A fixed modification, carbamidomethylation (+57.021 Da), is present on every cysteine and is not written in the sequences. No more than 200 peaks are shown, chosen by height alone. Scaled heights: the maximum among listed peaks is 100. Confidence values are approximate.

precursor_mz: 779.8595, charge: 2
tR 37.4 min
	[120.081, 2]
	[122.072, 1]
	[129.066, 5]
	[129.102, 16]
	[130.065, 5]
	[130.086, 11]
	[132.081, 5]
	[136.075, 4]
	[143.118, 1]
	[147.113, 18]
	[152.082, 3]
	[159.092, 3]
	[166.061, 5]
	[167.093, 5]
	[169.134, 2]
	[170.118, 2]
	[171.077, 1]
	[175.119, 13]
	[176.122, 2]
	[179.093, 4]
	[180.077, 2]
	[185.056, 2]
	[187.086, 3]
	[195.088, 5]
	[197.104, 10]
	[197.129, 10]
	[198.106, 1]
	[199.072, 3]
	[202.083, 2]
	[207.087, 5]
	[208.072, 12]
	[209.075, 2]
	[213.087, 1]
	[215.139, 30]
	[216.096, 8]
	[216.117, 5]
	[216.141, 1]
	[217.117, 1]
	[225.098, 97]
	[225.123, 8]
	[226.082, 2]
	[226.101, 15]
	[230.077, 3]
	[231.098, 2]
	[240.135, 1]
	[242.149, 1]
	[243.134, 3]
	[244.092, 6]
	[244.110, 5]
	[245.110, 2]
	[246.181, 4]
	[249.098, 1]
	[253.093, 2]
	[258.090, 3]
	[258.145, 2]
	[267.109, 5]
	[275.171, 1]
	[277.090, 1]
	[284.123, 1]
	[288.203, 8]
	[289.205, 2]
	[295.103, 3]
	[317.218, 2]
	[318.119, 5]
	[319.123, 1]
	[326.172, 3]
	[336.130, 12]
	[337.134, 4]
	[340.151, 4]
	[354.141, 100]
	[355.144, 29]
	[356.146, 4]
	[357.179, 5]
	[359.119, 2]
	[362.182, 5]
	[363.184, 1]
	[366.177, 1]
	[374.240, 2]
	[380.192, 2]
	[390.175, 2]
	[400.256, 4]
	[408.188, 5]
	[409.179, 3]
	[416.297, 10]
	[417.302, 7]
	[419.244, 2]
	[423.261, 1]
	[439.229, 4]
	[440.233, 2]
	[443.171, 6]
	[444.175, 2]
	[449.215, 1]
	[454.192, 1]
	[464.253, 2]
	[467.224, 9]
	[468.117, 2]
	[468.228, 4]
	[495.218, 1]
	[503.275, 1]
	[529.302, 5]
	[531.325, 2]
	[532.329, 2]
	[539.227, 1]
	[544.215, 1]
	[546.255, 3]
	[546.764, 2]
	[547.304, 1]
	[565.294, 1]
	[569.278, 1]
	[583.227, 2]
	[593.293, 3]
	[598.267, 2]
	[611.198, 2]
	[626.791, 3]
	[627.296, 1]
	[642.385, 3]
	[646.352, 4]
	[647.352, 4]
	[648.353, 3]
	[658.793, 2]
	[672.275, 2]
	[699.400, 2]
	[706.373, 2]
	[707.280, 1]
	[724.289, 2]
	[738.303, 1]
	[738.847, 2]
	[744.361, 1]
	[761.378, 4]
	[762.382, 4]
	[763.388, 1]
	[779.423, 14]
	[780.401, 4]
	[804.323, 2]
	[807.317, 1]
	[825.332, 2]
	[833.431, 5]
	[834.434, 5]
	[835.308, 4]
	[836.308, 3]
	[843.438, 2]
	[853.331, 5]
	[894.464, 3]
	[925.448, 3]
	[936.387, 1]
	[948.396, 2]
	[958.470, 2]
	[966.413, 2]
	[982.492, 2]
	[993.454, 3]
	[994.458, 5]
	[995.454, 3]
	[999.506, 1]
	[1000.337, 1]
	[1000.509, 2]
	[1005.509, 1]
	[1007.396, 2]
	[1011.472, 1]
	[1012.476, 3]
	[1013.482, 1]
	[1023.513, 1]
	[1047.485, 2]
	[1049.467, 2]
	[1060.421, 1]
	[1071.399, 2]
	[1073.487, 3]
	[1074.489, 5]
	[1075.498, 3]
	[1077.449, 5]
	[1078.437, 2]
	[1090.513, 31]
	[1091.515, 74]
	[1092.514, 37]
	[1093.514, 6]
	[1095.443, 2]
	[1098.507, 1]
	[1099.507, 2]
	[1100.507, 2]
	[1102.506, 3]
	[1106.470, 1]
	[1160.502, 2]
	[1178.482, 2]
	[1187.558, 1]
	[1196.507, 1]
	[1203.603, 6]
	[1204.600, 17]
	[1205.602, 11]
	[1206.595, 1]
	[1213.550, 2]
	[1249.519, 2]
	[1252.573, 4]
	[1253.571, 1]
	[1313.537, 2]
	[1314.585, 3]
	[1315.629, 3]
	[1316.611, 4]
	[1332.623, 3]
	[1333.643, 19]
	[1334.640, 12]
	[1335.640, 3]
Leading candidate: EIDNEDHLEM[Oxidation]AVK 90%
Mods: oxidation on M10
Molecular formula: C64H103N17O26S
Calculated mass: 1557.6981 Da
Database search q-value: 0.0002
Source protein: Bifunctional 2-aminoethylphosphonate cytidylyltransferase/aminotransferase (pntC, Q73MU2)
Position in protein: 220-232
Taxon: Treponema denticola
Neutral mass: 1557.704 Da
Peak annotations: 147.113 (y1) | 246.181 (y2) | 317.218 (y3) | 464.253 (y4) | 593.293 (y5) | 706.373 (y6) | 843.438 (y7) | 958.470 (y8) | 658.793 (y11++) | 243.134 (b2) | 853.331 (b7) | 966.413 (b8) | 1313.537 (b11) | 129.102 (y1-H2O) | 130.086 (y1-NH3) | 400.256 (y4-CH4SO) | 642.385 (y6-CH4SO) | 894.464 (y8-CH4SO) | 1023.513 (y9-CH4SO) | 1252.573 (y11-CH4SO) | 626.791 (y11-CH4SO++) | 225.123 (b2-H2O) | 340.151 (b3-H2O) | 454.192 (b4-H2O) | 948.396 (b8-H2O) | 1077.449 (b9-H2O) | 1078.437 (b9-NH3) | 539.227 (b9-H2O++) | 215.139 (a2) | 825.332 (a7) | 216.141 (a2 iso1) | 627.296 (y11-CH4SO++ iso1) | 1253.571 (y11-CH4SO iso1)

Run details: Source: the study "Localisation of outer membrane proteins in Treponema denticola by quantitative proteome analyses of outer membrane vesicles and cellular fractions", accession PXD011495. The sample was taken from Treponema denticola ATCC 35405. Sample conditions: strain: ATCC 35405. The protease used was trypsin. Instrument for these spectra: Q Exactive.